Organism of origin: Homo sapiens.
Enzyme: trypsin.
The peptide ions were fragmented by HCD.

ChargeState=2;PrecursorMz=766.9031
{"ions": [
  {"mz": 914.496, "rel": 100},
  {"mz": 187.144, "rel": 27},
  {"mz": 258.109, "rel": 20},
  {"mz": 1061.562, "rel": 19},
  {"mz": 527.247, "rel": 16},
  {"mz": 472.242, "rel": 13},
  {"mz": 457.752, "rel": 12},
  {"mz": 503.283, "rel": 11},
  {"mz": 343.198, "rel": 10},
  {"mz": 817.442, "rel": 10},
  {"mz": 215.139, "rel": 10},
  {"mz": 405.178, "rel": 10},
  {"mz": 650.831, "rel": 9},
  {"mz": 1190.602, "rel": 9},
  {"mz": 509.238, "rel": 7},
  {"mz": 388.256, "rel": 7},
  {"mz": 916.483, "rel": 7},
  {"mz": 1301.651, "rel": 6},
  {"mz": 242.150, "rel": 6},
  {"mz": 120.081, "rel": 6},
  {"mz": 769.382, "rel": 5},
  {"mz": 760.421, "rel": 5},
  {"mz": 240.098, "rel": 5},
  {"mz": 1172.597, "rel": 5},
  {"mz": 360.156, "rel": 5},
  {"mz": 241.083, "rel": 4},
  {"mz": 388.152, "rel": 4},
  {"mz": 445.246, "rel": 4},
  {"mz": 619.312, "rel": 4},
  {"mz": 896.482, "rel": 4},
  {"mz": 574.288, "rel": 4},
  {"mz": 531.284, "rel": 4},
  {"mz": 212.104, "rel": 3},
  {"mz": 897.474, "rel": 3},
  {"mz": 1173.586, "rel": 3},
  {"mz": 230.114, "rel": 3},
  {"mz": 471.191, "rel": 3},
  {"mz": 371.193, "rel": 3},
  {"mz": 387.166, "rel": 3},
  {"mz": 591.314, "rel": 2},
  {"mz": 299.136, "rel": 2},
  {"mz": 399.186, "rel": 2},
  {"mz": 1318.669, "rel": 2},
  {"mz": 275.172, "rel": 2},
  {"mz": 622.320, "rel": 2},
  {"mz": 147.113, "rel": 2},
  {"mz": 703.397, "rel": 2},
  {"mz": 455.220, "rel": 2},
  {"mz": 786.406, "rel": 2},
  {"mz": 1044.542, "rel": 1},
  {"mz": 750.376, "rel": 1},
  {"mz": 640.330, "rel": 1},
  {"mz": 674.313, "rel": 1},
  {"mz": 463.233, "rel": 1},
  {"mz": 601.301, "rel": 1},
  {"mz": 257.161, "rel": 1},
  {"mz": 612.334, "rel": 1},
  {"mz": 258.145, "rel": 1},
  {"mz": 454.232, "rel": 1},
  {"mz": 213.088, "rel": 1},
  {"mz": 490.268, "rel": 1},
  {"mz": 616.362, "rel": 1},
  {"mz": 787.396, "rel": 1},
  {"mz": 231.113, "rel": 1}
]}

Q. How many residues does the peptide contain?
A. 14 residues.

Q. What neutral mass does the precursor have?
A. In daltons, 1531.792, from (m/z − 1.00728) × 2.

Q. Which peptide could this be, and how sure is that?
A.
1. TLQQ(deam)FPGGSIDLQK, probability 99%

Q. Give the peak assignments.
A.
- F immonium, 120.081
- y1, 147.113
- a2, 187.144
- PGG internal, 212.104
- b2, 215.139
- QQ(deam)-CO internal, 230.114
- LQ internal, 242.150
- y2-H2O, 257.161
- QQ(deam) internal, 258.109
- y2-NH3, 258.145
- y2, 275.172
- PGGS internal, 299.136
- b3, 343.198
- LQQ(deam) internal, 371.193
- y3, 388.256
- QQ(deam)F internal, 405.178
- b4-H2O, 454.232
- b4-NH3, 455.220
- y9²⁺, 457.752
- b4, 472.242
- y4, 503.283
- PGGSID internal, 527.247
- y10²⁺, 531.284
- a5, 591.314
- b5-H2O, 601.301
- y5, 616.362
- b5, 619.312
- y12-H2O²⁺, 650.831
- y6, 703.397
- y7, 760.421
- y8, 817.442
- y9-H2O, 896.482
- y9-NH3, 897.474
- y9, 914.496
- y10-NH3, 1044.542
- y10, 1061.562
- y11-H2O, 1172.597
- y11-NH3, 1173.586
- y11, 1190.602
- y12-NH3, 1301.651
- y12, 1318.669